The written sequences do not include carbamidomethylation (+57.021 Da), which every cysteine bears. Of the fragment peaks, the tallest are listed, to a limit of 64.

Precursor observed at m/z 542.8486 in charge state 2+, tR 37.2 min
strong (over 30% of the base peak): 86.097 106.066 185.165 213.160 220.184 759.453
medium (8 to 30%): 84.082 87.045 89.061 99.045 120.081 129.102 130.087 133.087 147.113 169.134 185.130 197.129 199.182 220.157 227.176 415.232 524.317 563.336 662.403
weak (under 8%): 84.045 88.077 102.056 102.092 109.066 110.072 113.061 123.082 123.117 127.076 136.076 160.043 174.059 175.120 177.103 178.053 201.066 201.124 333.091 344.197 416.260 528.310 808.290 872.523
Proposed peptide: VLIPVFAIGR
Estimated probability: 35%
Not ruled out: VLLPVFALGR [30%]; VLIPVFALGR [30%]
Annotation (first sequence):
175.120	y1
416.260	y4
563.336	y5
662.403	y6
759.453	y7
872.523	y8
213.160	b2
185.165	a2
169.134	PV-CO internal
185.130	AI internal
197.129	PV internal
199.182	LI-CO internal
227.176	LI internal
344.197	PVF internal
415.232	PVFA internal
86.097	immonium L/I
120.081	immonium F

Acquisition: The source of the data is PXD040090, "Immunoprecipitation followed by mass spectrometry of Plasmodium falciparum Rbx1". The biological material was derived from Plasmodium falciparum 3D7. Protease for the digest: trypsin. Instrument: Q Exactive HF; fragmentation: HCD.